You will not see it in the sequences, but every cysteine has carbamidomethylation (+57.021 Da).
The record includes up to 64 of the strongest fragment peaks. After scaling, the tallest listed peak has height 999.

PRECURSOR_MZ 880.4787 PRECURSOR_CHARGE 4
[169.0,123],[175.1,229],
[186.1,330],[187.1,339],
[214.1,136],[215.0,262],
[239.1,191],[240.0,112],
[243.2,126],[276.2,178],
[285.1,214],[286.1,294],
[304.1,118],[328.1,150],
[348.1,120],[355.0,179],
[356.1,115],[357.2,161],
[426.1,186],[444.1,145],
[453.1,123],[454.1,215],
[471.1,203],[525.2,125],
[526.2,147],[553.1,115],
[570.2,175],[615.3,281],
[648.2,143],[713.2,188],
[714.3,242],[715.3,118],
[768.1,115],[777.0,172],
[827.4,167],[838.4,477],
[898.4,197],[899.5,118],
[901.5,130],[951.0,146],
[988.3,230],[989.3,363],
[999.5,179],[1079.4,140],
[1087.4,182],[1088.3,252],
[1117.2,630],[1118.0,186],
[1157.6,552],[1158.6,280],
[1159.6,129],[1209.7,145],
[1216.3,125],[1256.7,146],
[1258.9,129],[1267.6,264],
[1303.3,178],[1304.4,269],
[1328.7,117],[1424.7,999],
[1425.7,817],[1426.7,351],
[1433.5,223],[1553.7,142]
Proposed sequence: ADVANVVGFIDDQQFGE(me)FKPAVGTTALVNVVKR - leaning, 80%
Ion assignments: [(175.1, "y_1 +R"), (615.3, "y_5"), (714.3, "y_6 +V"), (827.4, "y_7 +L"), (898.4, "y_8 +A"), (999.5, "y_9 +T"), (1157.6, "y_11 +GT"), (1256.7, "y_12 +V"), (1424.7, "y_14 +PA"), (777.0, "y_15^2 +K"), (1088.3, "y_20^2"), (1209.7, "y_22^2 +DQ"), (1267.6, "y_23^2 +D"), (187.1, "b_2 +AD"), (471.1, "b_5 +VAN"), (570.2, "b_6 +V"), (285.1, "y_2-H2O"), (169.0, "b_2-H2O"), (453.1, "b_5-H2O"), (454.1, "b_5-NH3"), (553.1, "b_6-NH3"), (901.5, "b_17-H2O^2"), (286.1, "b_3 or y_2-NH3"), (951.0, "y_26^3 or y_18^2"), (715.3, "y_6 M+1"), (899.5, "y_8 M+1"), (1158.6, "y_11 M+1")]

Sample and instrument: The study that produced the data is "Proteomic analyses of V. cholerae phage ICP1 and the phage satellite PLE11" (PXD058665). The study's record names Vibrio cholerae O1 biovar El Tor str. N16961 and Vibrio phage ICP1_2006_E. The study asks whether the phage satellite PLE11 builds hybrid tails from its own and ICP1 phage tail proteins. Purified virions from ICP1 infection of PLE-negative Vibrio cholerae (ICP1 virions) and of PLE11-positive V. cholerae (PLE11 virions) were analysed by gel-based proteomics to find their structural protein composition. Recorded for this sample: strain: ICP1_2006_Dha_E deltaCRISPR deltacas2-3; material: purified ICP1 virions; genotype: PLE-negative host; treatment: infection with ICP1_2006_Dha_E deltaCRISPR deltacas2-3 at MOI 2.5. Enzyme used for proteolysis: trypsin. Spectra were acquired by HCD fragmentation; the instrument was Orbitrap Fusion Lumos. Fragment m/z values are accurate only to about 0.5.